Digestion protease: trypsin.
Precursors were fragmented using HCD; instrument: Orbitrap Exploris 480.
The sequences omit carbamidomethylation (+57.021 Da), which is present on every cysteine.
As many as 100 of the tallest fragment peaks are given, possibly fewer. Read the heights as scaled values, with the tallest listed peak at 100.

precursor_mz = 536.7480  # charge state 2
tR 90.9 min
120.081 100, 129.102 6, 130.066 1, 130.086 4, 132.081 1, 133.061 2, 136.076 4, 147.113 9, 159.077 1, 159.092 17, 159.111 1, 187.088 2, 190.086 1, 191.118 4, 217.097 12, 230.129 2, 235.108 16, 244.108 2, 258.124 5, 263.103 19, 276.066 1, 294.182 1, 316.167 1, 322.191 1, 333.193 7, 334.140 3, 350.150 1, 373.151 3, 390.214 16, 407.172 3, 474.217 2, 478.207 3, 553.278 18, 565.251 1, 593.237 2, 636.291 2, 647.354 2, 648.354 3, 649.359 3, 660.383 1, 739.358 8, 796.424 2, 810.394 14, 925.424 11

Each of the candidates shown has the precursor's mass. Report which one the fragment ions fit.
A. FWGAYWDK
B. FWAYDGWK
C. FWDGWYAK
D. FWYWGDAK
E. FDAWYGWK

Answer: E, FDAWYGWK.

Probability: 99%
What each peak is: 120.081 imm. F, 129.102 y1-H2O, 130.086 y1-NH3, 136.076 imm. Y, 147.113 y1, 159.092 imm. W, 230.129 int. AW-CO, 235.108 a2, 244.108 int. GW, 258.124 int. AW, 263.103 b2, 316.167 y2-NH3, 333.193 y2, 334.140 b3, 350.150 int. WY, 373.151 int. DAW, 390.214 y3, 407.172 int. WYG, 478.207 int. AWYG, 553.278 y4, 739.358 y5, 810.394 y6, 925.424 y7